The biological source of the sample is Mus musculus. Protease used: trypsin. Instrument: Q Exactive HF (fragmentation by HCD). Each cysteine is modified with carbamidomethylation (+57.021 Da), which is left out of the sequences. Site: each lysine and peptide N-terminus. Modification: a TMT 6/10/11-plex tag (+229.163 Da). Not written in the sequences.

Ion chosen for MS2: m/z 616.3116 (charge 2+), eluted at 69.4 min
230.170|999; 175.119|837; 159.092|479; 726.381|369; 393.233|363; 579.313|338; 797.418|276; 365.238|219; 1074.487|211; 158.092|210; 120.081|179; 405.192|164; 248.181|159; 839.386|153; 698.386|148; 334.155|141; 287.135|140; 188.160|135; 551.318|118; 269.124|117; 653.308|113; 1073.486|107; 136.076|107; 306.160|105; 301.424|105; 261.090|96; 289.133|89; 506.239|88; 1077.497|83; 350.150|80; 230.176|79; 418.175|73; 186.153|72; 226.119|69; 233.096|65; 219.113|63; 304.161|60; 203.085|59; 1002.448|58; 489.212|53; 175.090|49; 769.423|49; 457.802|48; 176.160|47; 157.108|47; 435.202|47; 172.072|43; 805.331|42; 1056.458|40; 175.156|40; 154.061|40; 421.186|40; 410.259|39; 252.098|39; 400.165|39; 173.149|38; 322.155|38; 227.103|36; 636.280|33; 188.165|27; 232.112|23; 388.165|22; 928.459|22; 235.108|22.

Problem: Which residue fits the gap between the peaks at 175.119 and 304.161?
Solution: The peaks are 129.042 apart, matching glutamate (E) with residue mass 129.043.

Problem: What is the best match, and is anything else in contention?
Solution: YWFAMER
Assignment confidence: firm

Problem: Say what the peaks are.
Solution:
120.081	immonium F
136.076	immonium Y
157.108	y1-H2O
158.092	y1-NH3
159.092	immonium W
175.090	internal AM-CO
175.119	y1
203.085	internal AM
219.113	internal FA
230.170	intact tag
233.096	internal ME-CO
261.090	internal ME
287.135	y2-NH3
304.161	y2
306.160	internal WF-CO
334.155	internal WF
365.238	a1
393.233	b1
405.192	internal WFA
418.175	y3-NH3
435.202	y3
489.212	y4-NH3
506.239	y4
551.318	a2
579.313	b2
636.280	y5-NH3
653.308	y5
698.386	a3
726.381	b3
769.423	a4
797.418	b4
839.386	y6
928.459	b5